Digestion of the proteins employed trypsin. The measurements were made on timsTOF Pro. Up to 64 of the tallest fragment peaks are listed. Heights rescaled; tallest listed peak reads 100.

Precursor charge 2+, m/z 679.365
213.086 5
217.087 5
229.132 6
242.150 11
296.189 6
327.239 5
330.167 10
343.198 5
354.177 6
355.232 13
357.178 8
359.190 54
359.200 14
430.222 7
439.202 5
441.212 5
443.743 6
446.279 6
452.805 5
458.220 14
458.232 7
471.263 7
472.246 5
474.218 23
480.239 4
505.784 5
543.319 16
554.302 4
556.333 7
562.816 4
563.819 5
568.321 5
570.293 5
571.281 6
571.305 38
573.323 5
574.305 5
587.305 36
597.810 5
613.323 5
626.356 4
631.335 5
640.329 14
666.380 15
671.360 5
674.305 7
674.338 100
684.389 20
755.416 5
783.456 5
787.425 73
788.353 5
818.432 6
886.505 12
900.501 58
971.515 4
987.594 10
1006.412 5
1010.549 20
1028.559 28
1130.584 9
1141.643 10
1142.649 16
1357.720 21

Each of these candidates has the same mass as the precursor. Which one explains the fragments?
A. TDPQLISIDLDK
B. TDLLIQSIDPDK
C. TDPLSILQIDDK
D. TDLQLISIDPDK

TDLQLISIDPDK, labeled D. The matched b and y ions number 1 for A, 9 for B, 1 for C and 12 for D.

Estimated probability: 0.99
Explained peaks:
  213.086 int. DP
  242.150 int. LQ
  330.167 b3
  355.232 int. LQL
  357.178 int. DLQ
  359.190 y3
  458.220 b4
  474.218 y4
  505.784 y9-H2O 2+
  562.816 y10-NH3 2+
  571.305 b5
  587.305 y5
  666.380 b6-H2O
  674.338 y6
  684.389 b6
  787.425 y7
  900.501 y8
  1010.549 y9-H2O
  1028.559 y9
  1141.643 y10
  1357.720 precursor